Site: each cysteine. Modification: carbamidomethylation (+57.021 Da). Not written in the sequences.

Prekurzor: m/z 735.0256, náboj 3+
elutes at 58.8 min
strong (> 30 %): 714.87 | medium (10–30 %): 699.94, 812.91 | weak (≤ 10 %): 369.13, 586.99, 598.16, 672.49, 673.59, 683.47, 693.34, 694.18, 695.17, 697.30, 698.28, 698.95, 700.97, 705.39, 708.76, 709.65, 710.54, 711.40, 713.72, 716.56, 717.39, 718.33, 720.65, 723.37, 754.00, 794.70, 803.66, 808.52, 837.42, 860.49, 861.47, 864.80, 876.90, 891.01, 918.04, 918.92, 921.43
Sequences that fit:
1) RSVLGNNFYEYYVNDPPR (prob. 0.60)
Peak annotations: 369.13 = y3, 672.49 = b11++, 697.30 = y6, 803.66 = b13++, 918.04 = b15++

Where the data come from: Conditions of this sample: material: liver. enzyme=trypsin. Fragmentation = CID. Fragments were measured at unit resolution, so match them within 0.5 m/z.